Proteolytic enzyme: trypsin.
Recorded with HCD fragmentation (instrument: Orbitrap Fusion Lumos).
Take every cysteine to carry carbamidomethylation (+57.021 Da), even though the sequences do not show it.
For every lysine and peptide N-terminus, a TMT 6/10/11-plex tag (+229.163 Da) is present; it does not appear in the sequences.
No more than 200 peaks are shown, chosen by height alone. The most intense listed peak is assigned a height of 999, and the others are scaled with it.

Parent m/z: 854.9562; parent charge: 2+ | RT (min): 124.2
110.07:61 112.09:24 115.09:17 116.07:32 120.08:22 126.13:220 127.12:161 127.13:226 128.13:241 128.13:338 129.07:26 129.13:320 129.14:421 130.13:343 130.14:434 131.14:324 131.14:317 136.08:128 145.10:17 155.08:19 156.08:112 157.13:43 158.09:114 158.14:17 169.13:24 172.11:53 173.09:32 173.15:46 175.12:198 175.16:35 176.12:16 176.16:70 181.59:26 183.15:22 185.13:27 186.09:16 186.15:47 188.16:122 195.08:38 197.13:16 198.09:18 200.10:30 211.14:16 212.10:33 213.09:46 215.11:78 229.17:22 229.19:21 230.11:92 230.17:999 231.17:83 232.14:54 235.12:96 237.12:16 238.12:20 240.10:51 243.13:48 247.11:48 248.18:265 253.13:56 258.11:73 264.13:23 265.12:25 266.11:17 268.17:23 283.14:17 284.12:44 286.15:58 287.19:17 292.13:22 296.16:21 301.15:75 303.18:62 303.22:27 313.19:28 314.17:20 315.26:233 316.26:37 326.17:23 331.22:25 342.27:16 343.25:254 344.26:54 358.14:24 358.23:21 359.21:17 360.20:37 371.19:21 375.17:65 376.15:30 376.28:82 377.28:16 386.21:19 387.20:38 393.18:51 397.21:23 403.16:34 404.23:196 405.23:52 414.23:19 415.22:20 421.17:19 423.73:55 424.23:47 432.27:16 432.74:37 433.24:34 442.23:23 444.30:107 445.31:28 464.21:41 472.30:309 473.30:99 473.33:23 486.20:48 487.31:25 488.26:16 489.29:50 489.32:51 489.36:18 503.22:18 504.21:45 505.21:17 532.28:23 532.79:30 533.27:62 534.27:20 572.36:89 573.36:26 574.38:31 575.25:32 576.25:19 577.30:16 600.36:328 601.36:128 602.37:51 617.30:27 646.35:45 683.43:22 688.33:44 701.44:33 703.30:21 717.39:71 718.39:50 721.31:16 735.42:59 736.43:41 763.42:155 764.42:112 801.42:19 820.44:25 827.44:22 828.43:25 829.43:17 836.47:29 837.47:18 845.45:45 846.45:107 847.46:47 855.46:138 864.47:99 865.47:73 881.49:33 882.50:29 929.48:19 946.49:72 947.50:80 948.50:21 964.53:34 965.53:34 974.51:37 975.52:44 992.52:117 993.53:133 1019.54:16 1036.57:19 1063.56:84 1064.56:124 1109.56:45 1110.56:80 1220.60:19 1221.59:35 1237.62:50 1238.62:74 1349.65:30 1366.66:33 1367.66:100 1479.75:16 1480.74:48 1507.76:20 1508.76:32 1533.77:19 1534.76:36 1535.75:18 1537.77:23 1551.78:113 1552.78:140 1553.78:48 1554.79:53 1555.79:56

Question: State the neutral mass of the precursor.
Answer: The value is 1707.898 Da, the product of (m/z − 1.00728) and 2.

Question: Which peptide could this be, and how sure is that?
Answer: LEQYTQAIETAGR - almost certain

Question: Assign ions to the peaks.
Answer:
* 112.09 = imm. R-NH3
* 126.13 = reporter ion
* 127.12 = reporter ion
* 127.13 = reporter ion
* 128.13 = reporter ion
* 128.13 = reporter ion
* 129.07 = internal-AG
* 129.13 = reporter ion
* 129.14 = reporter ion
* 130.13 = reporter ion
* 130.14 = reporter ion
* 131.14 = reporter ion
* 131.14 = reporter ion
* 136.08 = imm. Y
* 145.10 = internal-TA-CO
* 155.08 = internal-TA-H2O
* 157.13 = internal-AI-CO
* 158.09 = y1-NH3
* 172.11 = internal-QA-CO
* 173.09 = internal-TA
* 175.12 = y1
* 176.12 = y1 13C
* 185.13 = internal-AI
* 200.10 = internal-QA
* 212.10 = internal-TQ-H2O
* 215.11 = y2-NH3
* 230.11 = internal-TQ
* 230.17 = tag ion
* 231.17 = tag ion 13C
* 232.14 = y2
* 237.12 = internal-YT-CO
* 240.10 = internal-EQ-H2O
* 243.13 = internal-IE
* 247.11 = internal-YT-H2O
* 258.11 = internal-EQ
* 264.13 = internal-QY-CO
* 265.12 = internal-YT
* 283.14 = internal-TQA-H2O
* 286.15 = y3-NH3
* 292.13 = internal-QY
* 296.16 = internal-AIE-H2O
* 301.15 = internal-TQA
* 303.18 = y3
* 313.19 = internal-QAI
* 314.17 = internal-AIE
* 315.26 = a1
* 316.26 = a1 13C
* 343.25 = b1
* 344.26 = b1 13C
* 375.17 = internal-QYT-H2O
* 386.21 = y4-H2O
* 387.20 = y4-NH3
* 393.18 = internal-QYT
* 403.16 = internal-EQY-H2O
* 404.23 = y4
* 405.23 = y4 13C
* 414.23 = internal-TQAI
* 415.22 = internal-AIET
* 421.17 = internal-EQY
* 442.23 = internal-QAIE
* 444.30 = a2
* 445.31 = a2 13C
* 464.21 = internal-YTQA
* 472.30 = b2
* 473.30 = b2 13C
* 533.27 = y5
* 534.27 = y5 13C
* 572.36 = a3
* 573.36 = a3 13C
* 600.36 = b3
* 601.36 = b3 13C
* 646.35 = y6
* 717.39 = y7
* 718.39 = y7 13C
* 735.42 = a4
* 736.43 = a4 13C
* 763.42 = b4
* 764.42 = b4 13C
* 827.44 = y8-H2O
* 828.43 = y8-NH3
* 829.43 = y8-NH3 13C
* 836.47 = a5
* 837.47 = a5 13C
* 845.45 = y8
* 864.47 = b5
* 865.47 = b5 13C
* 946.49 = y9
* 947.50 = y9 13C
* 948.50 = y9 13C2
* 964.53 = a6
* 965.53 = a6 13C
* 974.51 = b6-H2O
* 975.52 = b6-H2O 13C
* 992.52 = b6
* 993.53 = b6 13C
* 1063.56 = b7
* 1109.56 = y10
* 1220.60 = y11-NH3
* 1237.62 = y11
* 1238.62 = y11 13C
* 1366.66 = y12

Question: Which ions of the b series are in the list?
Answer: b1, b2, b3, b4, b5, b6 and b7.

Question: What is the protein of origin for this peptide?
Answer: Lymphocyte-specific protein 1 (LSP1, A0A0B8S055), residues 245 to 257.

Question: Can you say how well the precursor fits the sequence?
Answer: The deviation from the calculated m/z of 854.9570 is -0.9 ppm.